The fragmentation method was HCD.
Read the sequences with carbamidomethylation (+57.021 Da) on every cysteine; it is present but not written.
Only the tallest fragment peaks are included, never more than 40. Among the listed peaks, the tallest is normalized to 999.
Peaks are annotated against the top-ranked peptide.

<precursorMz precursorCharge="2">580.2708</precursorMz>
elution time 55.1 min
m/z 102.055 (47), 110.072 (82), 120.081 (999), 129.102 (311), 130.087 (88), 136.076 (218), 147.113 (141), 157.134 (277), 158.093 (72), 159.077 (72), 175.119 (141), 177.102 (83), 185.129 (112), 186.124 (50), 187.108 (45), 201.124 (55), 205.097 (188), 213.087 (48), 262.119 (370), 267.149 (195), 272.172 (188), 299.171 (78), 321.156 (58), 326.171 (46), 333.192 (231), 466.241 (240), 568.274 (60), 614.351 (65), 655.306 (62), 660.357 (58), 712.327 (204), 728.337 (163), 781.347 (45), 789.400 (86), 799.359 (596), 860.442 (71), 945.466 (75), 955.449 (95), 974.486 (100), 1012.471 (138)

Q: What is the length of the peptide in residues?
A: 13 residues in total.

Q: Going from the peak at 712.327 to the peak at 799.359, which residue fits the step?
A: The gap equals 87.032 and corresponds to serine (S), which has a residue mass of 87.032.

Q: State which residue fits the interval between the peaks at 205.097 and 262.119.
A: The separation is 57.022, consistent with glycine (G) at residue mass 57.021.

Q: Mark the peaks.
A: 120.08 [F immonium], 799.36 [y9], 262.12 [b3], 129.10 [y1-H2O], 136.08 [Y immonium], 712.33 [y8], 205.10 [b2], 147.11 [y1], 1012.47 [y12], 955.45 [y11], 130.09 [y1-NH3], 177.10 [a2], 655.31 [y7], 568.27 [y6], 781.35 [y9-H2O], 187.11 [int VS]

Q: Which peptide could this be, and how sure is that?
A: FGGVSGSGSGGYK, firm

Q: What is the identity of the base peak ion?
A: m/z 120.081 corresponds to F immonium, i.e. the immonium ion of phenylalanine.

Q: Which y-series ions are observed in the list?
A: y1, y6, y7, y8, y9, y11 and y12.

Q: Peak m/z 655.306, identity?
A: Peak m/z 655.306 -> y7: the last 7 residues (SGSGGYK), charge 1+.

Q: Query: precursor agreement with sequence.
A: Calc. m/z 580.2726, error -3.0 ppm.